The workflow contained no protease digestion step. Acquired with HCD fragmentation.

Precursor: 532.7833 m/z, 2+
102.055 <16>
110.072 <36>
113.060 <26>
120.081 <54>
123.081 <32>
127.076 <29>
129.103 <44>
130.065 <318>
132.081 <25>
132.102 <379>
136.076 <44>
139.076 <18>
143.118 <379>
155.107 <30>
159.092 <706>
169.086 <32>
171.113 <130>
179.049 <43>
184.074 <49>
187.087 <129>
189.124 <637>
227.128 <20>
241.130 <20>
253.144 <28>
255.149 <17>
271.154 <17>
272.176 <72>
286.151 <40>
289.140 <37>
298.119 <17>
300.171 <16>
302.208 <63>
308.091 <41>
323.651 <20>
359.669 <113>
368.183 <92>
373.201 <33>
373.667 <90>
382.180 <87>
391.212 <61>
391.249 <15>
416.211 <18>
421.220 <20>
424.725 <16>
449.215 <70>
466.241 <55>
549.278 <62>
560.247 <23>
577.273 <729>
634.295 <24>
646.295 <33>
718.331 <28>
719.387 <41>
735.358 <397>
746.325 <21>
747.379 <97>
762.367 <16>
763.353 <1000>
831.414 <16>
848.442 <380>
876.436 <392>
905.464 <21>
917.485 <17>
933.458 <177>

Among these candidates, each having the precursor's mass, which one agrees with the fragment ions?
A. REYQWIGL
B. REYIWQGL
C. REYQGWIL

(A)
Count the b and y ions that match: 11 for A, 6 for B and 7 for C.

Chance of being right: 0.99
Fragment ions: immonium E = 102.06 | y1 = 132.10 | immonium Y = 136.08 | immonium W = 159.09 | y2-H2O = 171.11 | y2 = 189.12 | int. WI-CO = 272.18 | b2 = 286.15 | b4++ = 289.14 | int. WI = 300.17 | y3 = 302.21 | b5-NH3++ = 373.67 | b5++ = 382.18 | a3 = 421.22 | b3 = 449.22 | a4 = 549.28 | b4-NH3 = 560.25 | b4 = 577.27 | a5 = 735.36 | b5-NH3 = 746.33 | b5 = 763.35 | a6 = 848.44 | b6 = 876.44 | a7 = 905.46 | b7 = 933.46